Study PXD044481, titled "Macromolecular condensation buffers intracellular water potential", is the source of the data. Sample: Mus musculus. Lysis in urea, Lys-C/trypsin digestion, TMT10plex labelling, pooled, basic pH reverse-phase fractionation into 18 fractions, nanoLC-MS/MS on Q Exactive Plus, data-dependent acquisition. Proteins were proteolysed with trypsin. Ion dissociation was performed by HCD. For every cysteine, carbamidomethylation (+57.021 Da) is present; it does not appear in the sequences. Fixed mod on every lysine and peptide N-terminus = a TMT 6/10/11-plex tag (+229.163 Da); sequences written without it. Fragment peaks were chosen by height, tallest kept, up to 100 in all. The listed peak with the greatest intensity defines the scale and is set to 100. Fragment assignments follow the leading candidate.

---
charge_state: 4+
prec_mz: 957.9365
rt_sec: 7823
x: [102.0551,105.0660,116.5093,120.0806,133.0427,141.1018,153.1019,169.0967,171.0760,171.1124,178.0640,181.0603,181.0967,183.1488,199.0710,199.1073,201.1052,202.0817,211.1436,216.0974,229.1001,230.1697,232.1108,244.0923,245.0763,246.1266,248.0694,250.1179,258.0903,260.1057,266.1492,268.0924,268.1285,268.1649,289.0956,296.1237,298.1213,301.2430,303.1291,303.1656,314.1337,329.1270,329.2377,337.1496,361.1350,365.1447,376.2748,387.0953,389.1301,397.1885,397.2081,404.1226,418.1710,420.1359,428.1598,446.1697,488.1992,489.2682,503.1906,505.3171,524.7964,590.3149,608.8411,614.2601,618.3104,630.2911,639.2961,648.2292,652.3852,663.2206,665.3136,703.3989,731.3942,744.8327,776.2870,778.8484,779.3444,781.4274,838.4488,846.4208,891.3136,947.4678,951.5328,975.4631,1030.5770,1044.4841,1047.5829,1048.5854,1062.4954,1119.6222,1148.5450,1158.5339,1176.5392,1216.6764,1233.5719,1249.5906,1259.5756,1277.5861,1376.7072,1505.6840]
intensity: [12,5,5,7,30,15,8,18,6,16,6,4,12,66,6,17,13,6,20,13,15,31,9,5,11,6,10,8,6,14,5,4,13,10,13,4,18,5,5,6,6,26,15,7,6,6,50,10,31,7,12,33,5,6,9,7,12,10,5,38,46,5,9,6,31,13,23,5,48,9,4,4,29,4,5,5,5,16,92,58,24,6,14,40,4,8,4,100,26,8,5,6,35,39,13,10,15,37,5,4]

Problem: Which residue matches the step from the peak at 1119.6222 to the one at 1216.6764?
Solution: Gap of 97.0542 observed, consistent with residue mass 97.0528 for proline (P).

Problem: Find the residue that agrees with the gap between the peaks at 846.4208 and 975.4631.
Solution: Taking the difference yields 129.0423, in agreement with glutamate (E), residue mass 129.0426.

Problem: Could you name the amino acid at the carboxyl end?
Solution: Lysine, K.

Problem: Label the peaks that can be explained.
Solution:
y1 +K 376.2748
y2 +E 505.3171
y3 +F 652.3852
y4 +E 781.4274
y5 +G 838.4488
y6 +I 951.5328
y7 +P 1048.5854
y7²⁺ 524.7964
y8 +A 1119.6222
y9 +P 1216.6764
y9²⁺ 608.8411
y10 +C 1376.7072
b1 +V 329.2377
b2 +C 489.2682
b3 +E 618.3104
b4 +L 731.3942
b5 +D 846.4208
b6 +E 975.4631
b7 +S 1062.4954
b8 +N 1176.5392
b9 +T 1277.5861
b11 +PM 1505.6840
y7-H2O 1030.5770
b7-H2O 1044.4841
b8-H2O 1158.5339
b9-H2O 1259.5756
a1 301.2430
a3 590.3149
a4 703.3989
a6 947.4678
a8 1148.5450
a9 1249.5906
internal PA-CO 141.1018
internal PA 169.0967
internal IG 171.1124
internal TP-H2O 181.0967
internal PI-CO 183.1488
internal TP 199.1073
internal PM-CO 201.1052
internal SN 202.0817
internal PI 211.1436
internal NT 216.0974
internal PM 229.1001
internal CV-CO 232.1108
internal QD 244.0923
internal DE 245.0763
internal SC 248.0694
internal CP 258.0903
internal CV 260.1057
internal PAP 266.1492
internal PIG 268.1649
internal CQ 289.0956
internal DPT-H2O 296.1237
internal SNT 303.1291
internal DPT 314.1337
internal CPA 329.1270
internal PMC 389.1301
internal PIGE 397.2081
internal CQD 404.1226
internal CVC 420.1359
internal PTSC 446.1697
internal PMCV 488.1992
internal VCQD 503.1906
internal PTSCPA 614.2601
internal PMCVC 648.2292
internal PMCVCQ 776.2870
imm(E) 102.0551
imm(F) 120.0806
imm(C(cam)) 133.0427
whole tag 230.1697

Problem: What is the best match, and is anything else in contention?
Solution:
#1 VCELDESNTPMCVCQDPTSCPAPIGEFEK | 0.99

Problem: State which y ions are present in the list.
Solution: y1, y2, y3, y4, y5, y6, y7, y8, y9 and y10.

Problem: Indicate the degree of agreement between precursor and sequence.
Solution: The deviation from the calculated m/z of 957.9379 is -1.5 ppm.

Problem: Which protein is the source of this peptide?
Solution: SPARC (Sparc, P07214), residues 81 to 109.